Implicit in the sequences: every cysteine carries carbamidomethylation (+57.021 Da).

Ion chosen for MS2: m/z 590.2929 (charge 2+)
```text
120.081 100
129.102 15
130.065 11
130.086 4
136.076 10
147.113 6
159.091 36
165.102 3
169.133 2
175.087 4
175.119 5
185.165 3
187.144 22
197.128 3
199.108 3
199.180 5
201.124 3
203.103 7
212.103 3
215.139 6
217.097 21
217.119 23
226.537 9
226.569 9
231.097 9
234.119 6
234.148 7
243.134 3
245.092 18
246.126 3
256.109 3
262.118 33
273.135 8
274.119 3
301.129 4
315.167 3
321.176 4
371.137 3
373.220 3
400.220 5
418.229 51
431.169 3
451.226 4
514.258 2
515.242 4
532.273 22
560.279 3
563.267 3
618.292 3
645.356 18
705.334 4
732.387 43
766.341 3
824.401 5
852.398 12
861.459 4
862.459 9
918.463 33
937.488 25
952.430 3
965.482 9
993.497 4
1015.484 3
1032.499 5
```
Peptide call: FNWSINPSSK
Reliability: 99%
Modified residues: none | Theoretical neutral mass: 1178.5720 Da | Bond coverage: 8 of 9 | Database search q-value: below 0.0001 | Protein match: ABC-type dipeptide transport system, periplasmic component (Ferpe_0761, H9UBI5) | Taxon: Fervidobacterium pennivorans | Peptide ends: one end was not made by the enzyme | Order not shown by the fragments: none
Fragment assignments: 120.08 = F immonium | 129.10 = y1-H2O | 130.09 = y1-NH3 | 147.11 = y1 | 159.09 = W immonium | 201.12 = internal SI | 212.10 = internal NP | 217.12 = y2-NH3 | 245.09 = b2-NH3 | 256.11 = internal WS-H2O | 262.12 = b2 | 273.14 = internal NW-CO | 274.12 = internal WS | 301.13 = internal NW | 315.17 = internal SIN | 321.18 = y3 | 400.22 = y4-H2O | 418.23 = y4 | 431.17 = b3-NH3 | 451.23 = y8-NH3 2+ | 514.26 = y5-H2O | 515.24 = y5-NH3 | 532.27 = y5 | 645.36 = y6 | 732.39 = y7 | 918.46 = y8 | 1015.48 = y9-NH3 | 1032.50 = y9

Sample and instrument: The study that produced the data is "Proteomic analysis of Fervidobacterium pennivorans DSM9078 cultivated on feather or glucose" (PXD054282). Source organism: Fervidobacterium pennivorans DSM 9078. Sample details: strain: DSM 9078; genome: CP003260. enzyme=trypsin. Mass spectrometer used: Orbitrap Exploris 480.